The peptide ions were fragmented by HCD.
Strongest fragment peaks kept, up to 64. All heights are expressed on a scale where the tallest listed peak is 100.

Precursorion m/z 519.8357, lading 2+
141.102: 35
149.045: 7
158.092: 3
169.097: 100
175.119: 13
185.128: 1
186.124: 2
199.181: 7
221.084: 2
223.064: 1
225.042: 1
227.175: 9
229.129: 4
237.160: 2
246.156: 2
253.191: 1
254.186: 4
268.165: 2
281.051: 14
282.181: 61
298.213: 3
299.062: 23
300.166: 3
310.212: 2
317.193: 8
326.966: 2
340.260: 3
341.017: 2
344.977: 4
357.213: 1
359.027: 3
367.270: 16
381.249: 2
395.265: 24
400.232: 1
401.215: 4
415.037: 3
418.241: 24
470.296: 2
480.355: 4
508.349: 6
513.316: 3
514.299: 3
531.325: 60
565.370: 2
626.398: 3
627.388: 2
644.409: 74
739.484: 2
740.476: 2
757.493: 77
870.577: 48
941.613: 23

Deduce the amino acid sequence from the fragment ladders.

The precursor's neutral mass is 1037.657 Da, given m/z 519.8357 and charge 2+.

The y-ion series, read from the C-terminus, with a start of 19.018 (water plus a proton):
y1 175.119: +156.101 = R
y2 246.156: +71.037 = A
y3 317.193: +71.037 = A
y4 418.241: +101.048 = T
y5 531.325: +113.084 = L/I
y6 644.409: +113.084 = L/I
y7 757.493: +113.084 = L/I
y8 870.577: +113.084 = L/I
y9 941.613: +71.036 = A
Subtracting the last y ion from MH+: 97.05 = P

b fragments, read from the N-terminus, starting with one proton (1.007):
b2 169.097: +168.090 = maybe A + P; order not shown
b3 282.181: +113.084 = L/I
b4 395.265: +113.084 = L/I
b5 508.349: +113.084 = L/I

The spectrum matches PAILLLTAAR, whose calculated mass is 1037.660 Da. The masses do not tell L from I, so that choice is not read from the ladders.

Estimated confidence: very high, 99%
Peak assignments:
169.10	b(2)
757.49	y(7)
644.41	y(6)
282.18	b(3)
531.33	y(5)
870.58	y(8)
141.10	a(2)
418.24	y(4)
395.27	b(4)
941.61	y(9)
367.27	a(4)
175.12	y(1)
227.18	int. IL
317.19	y(3)
199.18	int. IL-CO
508.35	b(5)
254.19	a(3)
229.13	y(2)-NH3
480.36	a(5)
401.22	y(4)-NH3
300.17	y(3)-NH3
514.30	y(5)-NH3
626.40	y(6)-H2O
298.21	int. AIL
340.26	int. ILL
158.09	y(1)-NH3
513.32	y(5)-H2O
246.16	y(2)
739.48	y(7)-H2O
627.39	y(6)-NH3
185.13	int. AI
400.23	y(4)-H2O
357.21	int. LTAA